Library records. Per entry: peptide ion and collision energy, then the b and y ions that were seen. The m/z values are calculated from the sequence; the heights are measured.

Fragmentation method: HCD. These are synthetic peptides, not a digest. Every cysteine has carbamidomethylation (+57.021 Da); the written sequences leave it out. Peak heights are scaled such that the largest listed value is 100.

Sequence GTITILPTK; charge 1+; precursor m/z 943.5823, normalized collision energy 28
147.113 4 y1
248.160 4 y2
272.160 3 b3
345.213 100 y3
373.208 22 b4
458.297 53 y4
486.292 31 b5
571.381 14 y5
599.376 12 b6
672.429 5 y6
696.429 2 b7
785.513 2 y7
797.477 1 b8

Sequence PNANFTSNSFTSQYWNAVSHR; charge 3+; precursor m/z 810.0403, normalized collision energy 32
175.119 27 y1
212.103 47 b2
283.140 27 b3
312.178 15 y2
397.183 23 b4
399.210 60 y3
498.278 31 y4
516.754 9 y8²⁺
544.251 16 b5
569.315 36 y5
580.783 3 y9²⁺
624.299 13 y10²⁺
645.299 10 b6
674.823 5 y11²⁺
683.358 87 y6
748.357 3 y12²⁺
846.374 10 b8
869.438 100 y7
892.411 9 y15²⁺
933.406 18 b9
942.935 9 y16²⁺
1016.469 17 y17²⁺
1032.501 72 y8
1073.490 8 y18²⁺
1080.474 4 b10
1109.009 4 y19²⁺
1160.560 25 y9
1166.031 4 y20²⁺
1181.522 4 b11
1247.592 37 y10
1348.639 23 y11
1396.613 4 b13
1495.708 7 y12

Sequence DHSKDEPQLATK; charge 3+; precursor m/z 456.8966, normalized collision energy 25
147.113 33 y1
248.160 17 y2
253.093 67 b2
319.198 25 y3
329.200 83 y6²⁺
356.648 33 b6²⁺
405.175 17 b7²⁺
432.282 33 y4
469.204 25 b8²⁺
525.746 17 b9²⁺
558.798 100 y10²⁺
560.340 8 y5
561.265 17 b10²⁺
583.247 8 b5
611.789 17 b11²⁺
657.393 58 y6
712.290 25 b6
901.463 8 y8

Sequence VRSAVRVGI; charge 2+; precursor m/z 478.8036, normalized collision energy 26
132.102 7 y1
189.123 27 y2
256.177 26 b2
288.192 10 y3
335.211 37 b6²⁺
343.209 6 b3
384.746 6 b7²⁺
413.256 9 b8²⁺
414.246 6 b4
429.269 10 y8²⁺
444.293 7 y4
513.314 10 b5
543.361 11 y5
614.398 16 y6
701.430 100 y7

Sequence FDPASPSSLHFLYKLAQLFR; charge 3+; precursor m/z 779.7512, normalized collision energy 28
175.119 5 y1
263.103 17 b2
360.155 5 b3
431.193 7 b4
438.277 3 y7²⁺
518.225 14 b5
563.330 3 y4
634.367 7 y5
649.885 2 y10²⁺
718.414 7 y11²⁺
747.451 7 y6
818.472 3 y13²⁺
861.988 5 y14²⁺
875.546 5 y7
910.515 100 y15²⁺
954.031 63 y16²⁺
989.549 24 y17²⁺
1038.075 46 y18²⁺
1095.589 5 y19²⁺
1151.693 3 y9
1298.762 3 y10